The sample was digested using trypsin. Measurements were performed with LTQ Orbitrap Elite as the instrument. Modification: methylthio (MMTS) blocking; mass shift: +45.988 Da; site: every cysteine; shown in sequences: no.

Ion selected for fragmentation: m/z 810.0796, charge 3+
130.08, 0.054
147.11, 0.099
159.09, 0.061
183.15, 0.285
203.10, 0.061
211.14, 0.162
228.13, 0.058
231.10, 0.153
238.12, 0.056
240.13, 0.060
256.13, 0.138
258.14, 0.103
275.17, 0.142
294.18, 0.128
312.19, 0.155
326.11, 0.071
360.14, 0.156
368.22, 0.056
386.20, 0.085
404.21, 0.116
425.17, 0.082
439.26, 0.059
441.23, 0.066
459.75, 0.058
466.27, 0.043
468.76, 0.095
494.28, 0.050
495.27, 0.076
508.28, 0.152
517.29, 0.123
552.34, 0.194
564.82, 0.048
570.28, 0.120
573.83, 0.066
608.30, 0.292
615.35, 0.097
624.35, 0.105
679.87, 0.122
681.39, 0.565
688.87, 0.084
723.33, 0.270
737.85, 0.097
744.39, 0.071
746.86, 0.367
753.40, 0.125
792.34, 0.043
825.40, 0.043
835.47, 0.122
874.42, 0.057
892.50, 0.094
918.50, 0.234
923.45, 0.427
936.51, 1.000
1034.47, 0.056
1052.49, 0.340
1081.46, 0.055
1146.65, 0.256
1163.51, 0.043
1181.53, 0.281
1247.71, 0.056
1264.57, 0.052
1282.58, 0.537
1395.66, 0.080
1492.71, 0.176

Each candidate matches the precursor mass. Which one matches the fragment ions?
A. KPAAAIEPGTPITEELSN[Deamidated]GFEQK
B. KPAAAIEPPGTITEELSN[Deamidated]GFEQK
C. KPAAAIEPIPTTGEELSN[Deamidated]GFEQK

A, that is, KPAAAIEPGTPITEELSN[Deamidated]GFEQK. For the b and y ions, the match counts are 25 for A, 21 for B and 16 for C.

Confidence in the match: 99%
Peak labels: 147.11 = y1 | 183.15 = int PI-CO | 211.14 = int PI | 231.10 = int TE | 275.17 = y2 | 294.18 = int TPI-H2O | 312.19 = int TPI | 360.14 = int TEE | 386.20 = y3-H2O | 404.21 = y3 | 439.26 = b5 | 441.23 = int PITE | 459.75 = b10-H2O++ | 466.27 = int PGTPI | 468.76 = b10++ | 508.28 = b11-H2O++ | 517.29 = b11++ | 564.82 = b12-H2O++ | 570.28 = int PITEE | 573.83 = b12++ | 608.30 = y5 | 615.35 = b13-H2O++ | 624.35 = b13++ | 679.87 = b14-H2O++ | 681.39 = b7 | 688.87 = b14++ | 723.33 = y6 | 737.85 = y13-H2O++ | 744.39 = b15-H2O++ | 746.86 = y13++ | 753.40 = b15++ | 835.47 = b9 | 874.42 = y16++ | 918.50 = b10-H2O | 923.45 = y8 | 936.51 = b10 | 1034.47 = y9-H2O | 1052.49 = y9 | 1146.65 = b12 | 1163.51 = y10-H2O | 1181.53 = y10 | 1247.71 = b13 | 1264.57 = y11-H2O | 1282.58 = y11 | 1395.66 = y12 | 1492.71 = y13